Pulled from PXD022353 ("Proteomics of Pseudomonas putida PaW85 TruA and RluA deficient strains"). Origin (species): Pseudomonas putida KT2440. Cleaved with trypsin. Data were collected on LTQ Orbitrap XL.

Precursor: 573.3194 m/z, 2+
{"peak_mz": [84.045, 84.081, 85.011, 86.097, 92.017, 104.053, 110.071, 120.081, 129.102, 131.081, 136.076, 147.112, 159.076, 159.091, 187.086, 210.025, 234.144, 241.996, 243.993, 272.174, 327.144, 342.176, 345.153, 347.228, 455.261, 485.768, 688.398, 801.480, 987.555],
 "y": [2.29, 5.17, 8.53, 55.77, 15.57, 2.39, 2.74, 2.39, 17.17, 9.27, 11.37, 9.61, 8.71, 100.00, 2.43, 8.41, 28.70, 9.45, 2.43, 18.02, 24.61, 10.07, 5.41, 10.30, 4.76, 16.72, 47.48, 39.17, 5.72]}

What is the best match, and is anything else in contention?
GTWLNNIISK
Match confidence: near certain, 99%

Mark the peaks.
{"84.081": "imm(K-NH3)", "86.097": "imm(L/I)", "129.102": "y1-H2O", "131.081": "a2", "147.112": "y1", "159.076": "b2", "159.091": "imm(W)", "234.144": "y2", "327.144": "b3-H2O", "342.176": "int(LNN)", "345.153": "b3", "347.228": "y3", "455.261": "int(LNNI)", "485.768": "y8-NH3(2+)", "688.398": "y6", "801.480": "y7", "987.555": "y8"}

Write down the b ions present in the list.
b2 and b3.

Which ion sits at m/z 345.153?
The peak at m/z 345.153 is b3: the first 3 residues (GTW), charge 1+.